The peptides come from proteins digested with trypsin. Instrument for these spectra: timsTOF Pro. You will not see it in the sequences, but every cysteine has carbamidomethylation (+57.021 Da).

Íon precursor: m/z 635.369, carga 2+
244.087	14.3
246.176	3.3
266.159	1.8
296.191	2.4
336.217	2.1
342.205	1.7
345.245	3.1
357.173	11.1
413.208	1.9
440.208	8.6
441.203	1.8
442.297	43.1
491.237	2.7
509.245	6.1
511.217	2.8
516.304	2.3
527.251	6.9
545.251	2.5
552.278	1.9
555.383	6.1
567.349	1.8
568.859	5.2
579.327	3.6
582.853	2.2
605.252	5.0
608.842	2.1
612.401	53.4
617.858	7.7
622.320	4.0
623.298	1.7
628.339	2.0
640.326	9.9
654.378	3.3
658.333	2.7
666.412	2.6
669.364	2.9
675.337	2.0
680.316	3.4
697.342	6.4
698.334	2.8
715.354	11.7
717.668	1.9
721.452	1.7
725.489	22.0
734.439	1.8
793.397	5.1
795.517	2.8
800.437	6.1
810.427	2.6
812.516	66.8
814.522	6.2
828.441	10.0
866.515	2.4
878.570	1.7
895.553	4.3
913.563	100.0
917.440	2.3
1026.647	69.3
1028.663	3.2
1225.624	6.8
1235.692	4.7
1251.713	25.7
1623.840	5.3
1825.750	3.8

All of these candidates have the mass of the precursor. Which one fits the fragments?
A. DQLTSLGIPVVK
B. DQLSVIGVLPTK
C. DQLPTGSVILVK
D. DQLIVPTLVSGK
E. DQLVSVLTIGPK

DQLTSLGIPVVK, option A. b and y ions matched in the spectrum: 13 for A, 3 for B, 3 for C, 3 for D and 3 for E.

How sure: high
Fragment annotation:
- 244.09: b2
- 246.18: y2
- 345.25: y3
- 357.17: b3
- 440.21: b4-H2O
- 442.30: y4
- 545.25: b5
- 555.38: y5
- 612.40: y6
- 640.33: b6-H2O
- 658.33: b6
- 697.34: b7-H2O
- 698.33: b7-NH3
- 715.35: b7
- 725.49: y7
- 810.43: b8-H2O
- 812.52: y8
- 828.44: b8
- 895.55: y9-H2O
- 913.56: y9
- 1026.65: y10